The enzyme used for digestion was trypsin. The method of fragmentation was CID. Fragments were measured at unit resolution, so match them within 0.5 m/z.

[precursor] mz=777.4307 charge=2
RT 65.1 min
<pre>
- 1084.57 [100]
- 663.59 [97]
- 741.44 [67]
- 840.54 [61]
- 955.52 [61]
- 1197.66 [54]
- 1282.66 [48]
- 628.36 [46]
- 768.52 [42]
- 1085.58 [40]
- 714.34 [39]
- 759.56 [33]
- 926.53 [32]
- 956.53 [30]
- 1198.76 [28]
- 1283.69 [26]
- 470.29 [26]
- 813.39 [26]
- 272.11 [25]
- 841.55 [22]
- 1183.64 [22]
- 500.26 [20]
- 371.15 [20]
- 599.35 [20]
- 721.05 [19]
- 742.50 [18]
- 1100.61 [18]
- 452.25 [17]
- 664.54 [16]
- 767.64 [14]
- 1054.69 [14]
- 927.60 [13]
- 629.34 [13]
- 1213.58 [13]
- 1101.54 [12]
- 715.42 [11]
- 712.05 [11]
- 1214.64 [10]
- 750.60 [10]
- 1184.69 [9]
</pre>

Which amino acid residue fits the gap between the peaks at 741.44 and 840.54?
The two peaks differ by 99.10; this matches valine (V), residue mass 99.07.

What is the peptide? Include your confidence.
1. LDKLEDVLQEVPR - 99%

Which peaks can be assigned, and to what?
272.11	y2
371.15	y3
452.25	b4-H2O
470.29	b4
500.26	y4
599.35	b5
628.36	y5
629.34	y5 iso1
663.59	y11 2+
712.05	y12-H2O 2+
714.34	b6
715.42	b6 iso1
721.05	y12 2+
741.44	y6
742.50	y6 iso1
768.52	precursor-H2O 2+
813.39	b7
840.54	y7
841.55	y7 iso1
926.53	b8
927.60	b8 iso1
955.52	y8
956.53	y8 iso1
1054.69	b9
1084.57	y9
1085.58	y9 iso1
1183.64	b10
1184.69	b10 iso1
1197.66	y10
1198.76	y10 iso1
1282.66	b11
1283.69	b11 iso1

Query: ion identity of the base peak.
The ion y9 gives the peak at m/z 1084.57; it corresponds to the last 9 residues (EDVLQEVPR), charge 1+.

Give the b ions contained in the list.
b4, b5, b6, b7, b8, b9, b10 and b11.